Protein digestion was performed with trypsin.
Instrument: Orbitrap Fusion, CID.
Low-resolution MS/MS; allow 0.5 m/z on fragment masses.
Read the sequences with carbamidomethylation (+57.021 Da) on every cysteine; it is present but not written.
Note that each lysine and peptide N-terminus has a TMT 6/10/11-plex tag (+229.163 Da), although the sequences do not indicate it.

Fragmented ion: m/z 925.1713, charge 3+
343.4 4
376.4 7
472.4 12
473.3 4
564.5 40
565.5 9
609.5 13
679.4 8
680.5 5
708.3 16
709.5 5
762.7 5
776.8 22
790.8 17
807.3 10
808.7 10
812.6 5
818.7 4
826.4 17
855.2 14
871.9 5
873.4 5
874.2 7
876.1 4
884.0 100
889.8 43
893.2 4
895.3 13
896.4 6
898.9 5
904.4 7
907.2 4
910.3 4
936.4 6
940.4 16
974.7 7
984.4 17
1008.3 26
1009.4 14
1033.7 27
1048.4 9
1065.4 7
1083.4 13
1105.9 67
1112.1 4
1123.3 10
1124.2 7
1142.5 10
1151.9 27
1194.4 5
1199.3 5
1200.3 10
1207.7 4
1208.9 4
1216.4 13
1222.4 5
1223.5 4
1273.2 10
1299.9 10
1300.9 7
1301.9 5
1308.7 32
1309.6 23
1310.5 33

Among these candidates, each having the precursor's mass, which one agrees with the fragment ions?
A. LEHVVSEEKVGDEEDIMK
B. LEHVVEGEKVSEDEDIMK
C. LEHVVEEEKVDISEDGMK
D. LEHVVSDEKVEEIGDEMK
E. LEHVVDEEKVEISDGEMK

C = LEHVVEEEKVDISEDGMK. Matched b and y fragment ions: 14 for A, 14 for B, 30 for C, 16 for D and 18 for E.

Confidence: confident
Annotated peaks: b2+ 472.4 | b2+ 13C 473.3 | y3+ 564.5 | y3+ 13C 565.5 | b3+ 609.5 | y4+ 679.4 | b4+ 708.3 | b9++ 776.8 | y10++ 790.8 | b5+ 807.3 | b10++ 826.4 | y11++ 855.2 | b11++ 884.0 | y6+ 895.3 | y6+ 13C 896.4 | b6+ 936.4 | b12++ 940.4 | y13++ 984.4 | y7+ 1008.3 | y7+ 13C 1009.4 | y14++ 1033.7 | b14++ or b7-NH3+ 1048.4 | b7+ 1065.4 | y15++ 1083.4 | b15++ 1105.9 | y8+ 1123.3 | y8+ 13C 1124.2 | y16-H2O++ 1142.5 | y16++ 1151.9 | b8+ 1194.4 | y17++ 1216.4 | y9+ 1222.4 | y9+ 13C 1223.5